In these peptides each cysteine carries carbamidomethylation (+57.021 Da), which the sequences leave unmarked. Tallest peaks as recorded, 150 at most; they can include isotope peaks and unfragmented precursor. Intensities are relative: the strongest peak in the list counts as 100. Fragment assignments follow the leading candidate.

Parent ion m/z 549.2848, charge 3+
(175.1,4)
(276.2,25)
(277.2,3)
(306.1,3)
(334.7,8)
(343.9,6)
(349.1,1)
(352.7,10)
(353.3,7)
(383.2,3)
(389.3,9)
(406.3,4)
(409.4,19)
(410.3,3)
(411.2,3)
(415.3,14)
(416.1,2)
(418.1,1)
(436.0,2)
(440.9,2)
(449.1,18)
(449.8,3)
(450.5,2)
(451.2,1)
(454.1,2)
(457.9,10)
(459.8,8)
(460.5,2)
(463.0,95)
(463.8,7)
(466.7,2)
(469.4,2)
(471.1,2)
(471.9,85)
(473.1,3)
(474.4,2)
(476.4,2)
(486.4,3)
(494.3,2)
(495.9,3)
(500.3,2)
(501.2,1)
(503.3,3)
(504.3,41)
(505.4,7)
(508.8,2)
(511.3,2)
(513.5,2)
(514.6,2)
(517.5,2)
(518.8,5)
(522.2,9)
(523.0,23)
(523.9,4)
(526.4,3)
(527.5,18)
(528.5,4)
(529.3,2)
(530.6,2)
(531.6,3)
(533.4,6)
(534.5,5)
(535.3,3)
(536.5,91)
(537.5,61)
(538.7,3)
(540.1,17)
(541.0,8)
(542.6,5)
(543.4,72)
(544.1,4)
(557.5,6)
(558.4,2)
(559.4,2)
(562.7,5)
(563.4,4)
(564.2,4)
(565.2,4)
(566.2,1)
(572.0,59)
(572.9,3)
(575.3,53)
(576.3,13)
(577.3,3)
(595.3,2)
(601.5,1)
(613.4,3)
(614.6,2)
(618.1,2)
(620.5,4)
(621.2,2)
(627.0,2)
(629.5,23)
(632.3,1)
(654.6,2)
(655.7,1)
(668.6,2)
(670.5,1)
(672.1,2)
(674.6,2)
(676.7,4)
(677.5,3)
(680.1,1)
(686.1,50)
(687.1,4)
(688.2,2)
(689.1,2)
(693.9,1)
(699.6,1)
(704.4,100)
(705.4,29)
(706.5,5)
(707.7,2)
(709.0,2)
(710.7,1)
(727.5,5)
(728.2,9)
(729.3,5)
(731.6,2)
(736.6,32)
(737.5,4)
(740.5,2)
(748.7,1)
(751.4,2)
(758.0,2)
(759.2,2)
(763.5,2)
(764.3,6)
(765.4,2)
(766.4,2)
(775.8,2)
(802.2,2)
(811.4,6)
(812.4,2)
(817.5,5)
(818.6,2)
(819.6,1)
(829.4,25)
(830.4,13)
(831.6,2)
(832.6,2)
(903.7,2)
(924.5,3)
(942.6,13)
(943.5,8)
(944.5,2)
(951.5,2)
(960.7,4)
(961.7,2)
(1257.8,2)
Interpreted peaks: 175.1 y1, 276.2 y2, 389.3 y3, 504.3 y4, 575.3 y5, 704.4 y6, 352.7 y6²⁺, 817.5 y7, 409.4 y7²⁺, 459.8 y8²⁺, 500.3 b4, 613.4 b5, 728.2 b6, 829.4 b7, 415.3 b7²⁺, 942.6 b8, 471.9 b8²⁺, 536.5 b9²⁺, 572.0 b10²⁺, 629.5 b11²⁺, 686.1 b12²⁺, 736.6 b13²⁺, 595.3 b5-H2O, 811.4 b7-H2O, 924.5 b8-H2O, 463.0 b8-H2O²⁺, 527.5 b9-H2O²⁺, 543.4 precursor-H2O³⁺, 505.4 y4 M+1, 576.3 y5 M+1, 705.4 y6 M+1, 729.3 b6 M+1, 818.6 y7 M+1, 830.4 b7 M+1, 943.5 b8 M+1
Proposed sequence: RIDDLDTIEADLTR
How sure: confident, 99%
Competing matches: nothing close
Mods: none
Chemical formula: C68H116N20O27
Mass error: +0.4 ppm
Explained intensity: 68%
Precursor neutral mass: 1644.833 Da

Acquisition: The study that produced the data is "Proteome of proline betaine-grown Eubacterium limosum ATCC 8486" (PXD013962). Species: Eubacterium limosum. Sample details: strain: ATCC 8486; material: cells; medium: defined medium with 50 mM proline betaine; treatment: growth substrate proline betaine. Peptides were produced with trypsin as the protease. The instrument used was Orbitrap Fusion. Fragments were measured at unit resolution, so match them within 0.5 m/z.